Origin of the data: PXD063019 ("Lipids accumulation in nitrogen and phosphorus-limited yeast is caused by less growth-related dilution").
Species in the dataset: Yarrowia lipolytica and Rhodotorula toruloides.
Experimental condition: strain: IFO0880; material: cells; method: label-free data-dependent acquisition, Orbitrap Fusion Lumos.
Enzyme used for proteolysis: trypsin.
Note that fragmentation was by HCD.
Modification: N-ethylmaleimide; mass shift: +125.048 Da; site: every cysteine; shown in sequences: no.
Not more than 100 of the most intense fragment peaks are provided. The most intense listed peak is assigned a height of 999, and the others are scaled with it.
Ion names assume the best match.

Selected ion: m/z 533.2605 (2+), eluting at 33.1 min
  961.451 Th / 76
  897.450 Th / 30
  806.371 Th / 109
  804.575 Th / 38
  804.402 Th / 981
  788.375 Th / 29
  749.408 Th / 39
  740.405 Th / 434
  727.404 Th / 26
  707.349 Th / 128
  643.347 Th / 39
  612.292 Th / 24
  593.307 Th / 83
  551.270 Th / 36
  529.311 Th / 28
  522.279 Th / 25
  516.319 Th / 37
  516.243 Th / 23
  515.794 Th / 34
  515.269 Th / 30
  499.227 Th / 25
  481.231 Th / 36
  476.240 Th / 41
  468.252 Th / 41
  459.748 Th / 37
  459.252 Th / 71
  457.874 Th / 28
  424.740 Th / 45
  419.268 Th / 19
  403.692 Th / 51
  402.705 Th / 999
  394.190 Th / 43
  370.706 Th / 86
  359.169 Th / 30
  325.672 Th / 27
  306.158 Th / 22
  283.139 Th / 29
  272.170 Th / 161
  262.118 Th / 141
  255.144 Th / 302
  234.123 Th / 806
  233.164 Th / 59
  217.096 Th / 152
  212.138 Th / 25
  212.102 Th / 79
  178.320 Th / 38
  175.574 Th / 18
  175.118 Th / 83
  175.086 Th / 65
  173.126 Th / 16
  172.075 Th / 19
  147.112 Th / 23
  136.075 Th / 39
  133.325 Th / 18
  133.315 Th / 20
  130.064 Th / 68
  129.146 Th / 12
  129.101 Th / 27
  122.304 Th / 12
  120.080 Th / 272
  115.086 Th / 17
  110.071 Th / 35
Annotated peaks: 175.118 y(1) +R, 593.307 y(5), 707.349 y(6) +N, 804.402 y(7) +P, 402.705 y(7)^2, 476.240 y(8)^2 +F, 262.118 b(2) +NF, 359.169 b(3) +P, 529.311 y(5)-CH4SO, 643.347 y(6)-CH4SO, 740.405 y(7)-CH4SO, 370.706 y(7)-CH4SO^2, 394.190 y(7)-NH3^2, 234.123 a(2), 212.102 internal PN, 283.139 internal PNA, 120.080 imm. F
ID: NFPNAM(+15.99)VTR
Probability: 99%
Alternative assignments: none
Chemical formula: C45H72N14O14S
Calculated mass: 1064.5073 Da
Error: -0.8 ppm
Intensity explained: 67%
Bonds covered: 5 of 8
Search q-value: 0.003
Measured neutral mass: 1064.506 Da
Stretches of unproven order: A5-T8